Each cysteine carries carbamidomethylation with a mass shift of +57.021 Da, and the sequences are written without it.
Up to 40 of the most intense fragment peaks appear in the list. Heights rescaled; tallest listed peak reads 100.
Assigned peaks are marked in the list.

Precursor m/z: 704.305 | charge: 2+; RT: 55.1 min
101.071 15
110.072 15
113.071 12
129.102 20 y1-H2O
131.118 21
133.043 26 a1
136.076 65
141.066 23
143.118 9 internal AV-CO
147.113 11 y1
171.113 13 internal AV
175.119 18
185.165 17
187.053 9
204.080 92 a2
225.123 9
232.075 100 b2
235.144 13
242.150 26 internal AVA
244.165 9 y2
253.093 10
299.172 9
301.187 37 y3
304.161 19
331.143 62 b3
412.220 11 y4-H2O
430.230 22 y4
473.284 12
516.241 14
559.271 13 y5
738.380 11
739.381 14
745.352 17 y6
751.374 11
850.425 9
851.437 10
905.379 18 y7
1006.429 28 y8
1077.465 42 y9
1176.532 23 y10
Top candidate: CAVATCWEEGPK
Probability: 0.99
Molecular formula: C59H90N16O20S2
Theoretical neutral mass: 1406.5959 Da
Matched intensity: 63%
Cleavages seen: 10 of 11
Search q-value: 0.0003
Neutral mass: 1406.595 Da
Stretches of unproven order: C1-A2

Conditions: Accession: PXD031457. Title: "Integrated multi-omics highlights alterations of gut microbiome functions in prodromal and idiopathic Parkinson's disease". Experimental condition: organism: human gut metagenome; material: feces. Proteins were proteolysed with trypsin. Data acquired on Q Exactive HF.